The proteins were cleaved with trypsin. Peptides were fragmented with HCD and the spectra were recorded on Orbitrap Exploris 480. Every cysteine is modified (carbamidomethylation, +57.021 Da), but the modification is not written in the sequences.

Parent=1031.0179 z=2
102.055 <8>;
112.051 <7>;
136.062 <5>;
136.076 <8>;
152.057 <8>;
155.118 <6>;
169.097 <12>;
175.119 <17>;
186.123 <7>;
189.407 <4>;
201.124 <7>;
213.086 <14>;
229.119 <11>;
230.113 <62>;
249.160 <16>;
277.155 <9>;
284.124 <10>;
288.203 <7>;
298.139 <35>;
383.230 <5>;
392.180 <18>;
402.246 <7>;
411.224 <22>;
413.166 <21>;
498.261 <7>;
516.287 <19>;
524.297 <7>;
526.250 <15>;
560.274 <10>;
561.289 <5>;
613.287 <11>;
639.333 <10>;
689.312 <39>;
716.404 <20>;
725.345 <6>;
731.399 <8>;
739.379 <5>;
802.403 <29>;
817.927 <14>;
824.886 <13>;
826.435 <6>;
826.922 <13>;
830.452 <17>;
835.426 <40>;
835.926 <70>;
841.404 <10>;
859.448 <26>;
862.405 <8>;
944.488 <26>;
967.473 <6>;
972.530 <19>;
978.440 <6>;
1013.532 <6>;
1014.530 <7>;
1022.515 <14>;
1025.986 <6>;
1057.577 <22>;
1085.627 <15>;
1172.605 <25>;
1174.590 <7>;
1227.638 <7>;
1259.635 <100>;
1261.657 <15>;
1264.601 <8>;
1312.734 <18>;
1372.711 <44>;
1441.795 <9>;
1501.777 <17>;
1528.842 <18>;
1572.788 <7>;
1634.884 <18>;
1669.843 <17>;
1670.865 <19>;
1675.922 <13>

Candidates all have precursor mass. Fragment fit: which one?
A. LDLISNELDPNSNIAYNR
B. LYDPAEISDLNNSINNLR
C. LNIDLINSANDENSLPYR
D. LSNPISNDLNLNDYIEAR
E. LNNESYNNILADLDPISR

B.

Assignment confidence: 99%
Fragment annotation:
mz,ion
1259.635,y11
835.926,y15^2 M+1
1372.711,y12
835.426,y15^2
689.312,b6
298.139,internal-PAE
802.403,b7
944.488,y8
1172.605,y10
1057.577,y9
411.224,internal-PAEI
413.166,internal-DPAE
716.404,y6
516.287,y4
392.180,b3
1501.777,y13
175.119,y1
830.452,y7
1669.843,y15
249.160,a2
213.086,internal-DP
1022.515,precursor-NH3^2
826.922,y15-NH3^2
169.097,internal-PA
229.119,internal-DL
284.124,internal-DPA
560.274,b5
277.155,b2
136.076,immonium Y
102.055,immonium E
201.124,internal-IS
1572.788,y14
402.246,y3
288.203,y2
826.435,y15-H2O^2